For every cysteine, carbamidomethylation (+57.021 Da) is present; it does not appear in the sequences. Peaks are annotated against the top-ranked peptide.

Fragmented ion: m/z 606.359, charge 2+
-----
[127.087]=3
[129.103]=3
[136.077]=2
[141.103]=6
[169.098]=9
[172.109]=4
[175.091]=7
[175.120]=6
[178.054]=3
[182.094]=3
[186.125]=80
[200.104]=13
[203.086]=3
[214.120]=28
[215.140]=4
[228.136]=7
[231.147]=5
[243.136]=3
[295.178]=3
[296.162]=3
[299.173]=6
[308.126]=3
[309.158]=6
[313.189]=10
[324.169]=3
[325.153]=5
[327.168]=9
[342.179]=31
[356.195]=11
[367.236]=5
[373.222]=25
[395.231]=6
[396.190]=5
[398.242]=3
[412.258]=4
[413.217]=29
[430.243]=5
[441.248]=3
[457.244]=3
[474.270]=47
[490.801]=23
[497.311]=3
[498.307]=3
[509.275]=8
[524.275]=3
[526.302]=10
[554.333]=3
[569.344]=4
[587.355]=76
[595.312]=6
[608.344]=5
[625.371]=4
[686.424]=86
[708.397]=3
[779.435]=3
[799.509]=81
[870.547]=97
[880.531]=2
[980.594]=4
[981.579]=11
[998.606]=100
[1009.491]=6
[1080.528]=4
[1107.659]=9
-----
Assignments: {"175.120": "y1", "373.222": "y3", "474.270": "y4", "587.355": "y5", "686.424": "y6", "799.509": "y7", "870.547": "y8", "998.606": "y9", "214.120": "b2", "342.179": "b3", "413.217": "b4", "526.302": "b5", "625.371": "b6", "356.195": "y3-NH3", "457.244": "y4-NH3", "569.344": "y5-H2O", "980.594": "y9-H2O", "981.579": "y9-NH3", "490.801": "y9-H2O(2+)", "324.169": "b3-H2O", "325.153": "b3-NH3", "396.190": "b4-NH3", "509.275": "b5-NH3", "608.344": "b6-NH3", "186.125": "a2", "498.307": "a5", "172.109": "internal QA-CO", "200.104": "internal QA", "215.140": "internal LT", "228.136": "internal VQ", "299.173": "internal VQA", "313.189": "internal QAL", "412.258": "internal VQAL"}
Putative peptide: NVQALVLTPTR [0.99]
Chemical formula: C53H94N16O16
Explained intensity: 86%
Backbone bonds with an ion: 8 of 10
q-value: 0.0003
Order not shown by the fragments: N1-V2, P9-T10

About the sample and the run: The sample was obtained from Candidatus Kuenenia stuttgartensis. The sample: run type: fraction series; strain: CSTR1; material: cell extract; extract: size exclusion fraction F3 (0.5 mL); fraction: F3. Proteins were proteolysed with trypsin. Acquired on Orbitrap Fusion with HCD.